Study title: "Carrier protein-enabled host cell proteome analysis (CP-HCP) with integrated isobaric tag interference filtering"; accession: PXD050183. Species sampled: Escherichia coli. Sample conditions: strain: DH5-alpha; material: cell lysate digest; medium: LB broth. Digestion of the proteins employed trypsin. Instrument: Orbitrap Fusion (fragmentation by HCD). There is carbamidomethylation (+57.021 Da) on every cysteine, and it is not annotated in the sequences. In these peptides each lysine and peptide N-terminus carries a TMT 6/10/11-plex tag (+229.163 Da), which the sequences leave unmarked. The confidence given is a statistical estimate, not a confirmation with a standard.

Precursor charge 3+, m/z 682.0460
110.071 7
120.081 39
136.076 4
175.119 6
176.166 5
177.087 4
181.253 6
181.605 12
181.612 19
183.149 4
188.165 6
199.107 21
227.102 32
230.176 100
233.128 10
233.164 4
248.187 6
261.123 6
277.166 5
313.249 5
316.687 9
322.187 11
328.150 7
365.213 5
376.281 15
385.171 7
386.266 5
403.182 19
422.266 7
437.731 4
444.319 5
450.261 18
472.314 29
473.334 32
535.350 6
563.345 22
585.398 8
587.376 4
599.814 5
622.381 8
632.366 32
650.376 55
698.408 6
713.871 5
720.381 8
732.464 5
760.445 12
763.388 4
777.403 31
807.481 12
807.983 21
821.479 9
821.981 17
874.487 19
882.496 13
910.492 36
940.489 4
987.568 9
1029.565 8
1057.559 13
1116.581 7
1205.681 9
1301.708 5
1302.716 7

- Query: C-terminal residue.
  Glycine, written G.

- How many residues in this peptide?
  Peptide length = 14 residues.

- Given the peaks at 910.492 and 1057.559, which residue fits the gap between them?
  Gap 147.067: phenylalanine (F), residue mass 147.068.

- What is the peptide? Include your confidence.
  {"GYLSPYFINKPETG": 0.99}

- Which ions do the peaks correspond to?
  650.376 is b4+, 120.081 is immonium F, 910.492 is b6+, 632.366 is b4-H2O+, 563.345 is b3+, 874.487 is y6+, 403.182 is y4+, 450.261 is b2+, 821.981 is b10++ isotope, 882.496 is a6+, 1057.559 is b7+, 760.445 is y5+, 821.479 is b10++, 987.568 is y7+, 1029.565 is a7+, 622.381 is a4+, 585.398 is INK internal, 328.150 is PET internal, 422.266 is a2+, 385.171 is y4-H2O+, 698.408 is NKPE internal, 535.350 is a3+, 732.464 is FINK internal, 177.087 is y2+, 136.076 is immonium Y

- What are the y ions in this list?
  y2, y4, y5, y6 and y7.